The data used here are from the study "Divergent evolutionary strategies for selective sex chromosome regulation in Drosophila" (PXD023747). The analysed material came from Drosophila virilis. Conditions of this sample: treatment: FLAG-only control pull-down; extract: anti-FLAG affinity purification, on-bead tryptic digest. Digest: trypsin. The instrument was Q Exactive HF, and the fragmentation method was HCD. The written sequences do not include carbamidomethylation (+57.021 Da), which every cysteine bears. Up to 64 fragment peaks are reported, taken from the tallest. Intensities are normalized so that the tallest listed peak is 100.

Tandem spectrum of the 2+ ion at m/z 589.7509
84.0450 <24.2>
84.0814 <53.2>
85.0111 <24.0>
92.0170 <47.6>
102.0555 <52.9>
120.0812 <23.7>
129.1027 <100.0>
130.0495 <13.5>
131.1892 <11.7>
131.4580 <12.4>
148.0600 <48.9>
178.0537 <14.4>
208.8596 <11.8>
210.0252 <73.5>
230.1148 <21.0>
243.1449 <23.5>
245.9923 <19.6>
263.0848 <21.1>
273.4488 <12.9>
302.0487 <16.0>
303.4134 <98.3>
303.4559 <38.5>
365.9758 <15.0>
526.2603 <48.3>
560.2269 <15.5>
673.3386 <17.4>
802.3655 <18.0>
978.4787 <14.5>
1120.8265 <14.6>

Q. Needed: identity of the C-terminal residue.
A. Glutamate (E).

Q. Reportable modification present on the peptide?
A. No modification to report.

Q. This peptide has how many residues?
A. 10 residues.

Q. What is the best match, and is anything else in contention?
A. KNPADFENDE
Match confidence: 99%

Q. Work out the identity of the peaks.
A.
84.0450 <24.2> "imm E-H2O"
84.0814 <53.2> "imm K-NH3"
85.0111 <24.0> "unknown"
92.0170 <47.6> "unknown"
102.0555 <52.9> "imm E"
120.0812 <23.7> "imm F"
129.1027 <100.0> "unknown"
130.0495 <13.5> "y1-H2O+"
131.1892 <11.7> "unknown"
131.4580 <12.4> "unknown"
148.0600 <48.9> "y1+"
178.0537 <14.4> "unknown"
208.8596 <11.8> "unknown"
210.0252 <73.5> "unknown"
230.1148 <21.0> "unknown"
243.1449 <23.5> "b2+"
245.9923 <19.6> "unknown"
263.0848 <21.1> "y2+"
273.4488 <12.9> "unknown"
302.0487 <16.0> "unknown"
303.4134 <98.3> "unknown"
303.4559 <38.5> "unknown"
365.9758 <15.0> "unknown"
526.2603 <48.3> "b5+"
560.2269 <15.5> "unknown"
673.3386 <17.4> "b6+"
802.3655 <18.0> "b7+"
978.4787 <14.5> "unknown"
1120.8265 <14.6> "unknown"

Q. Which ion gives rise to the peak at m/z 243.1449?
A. m/z 243.1449 is b2+: the first 2 residues (KN), charge 1+.

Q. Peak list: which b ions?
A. b2, b5, b6 and b7.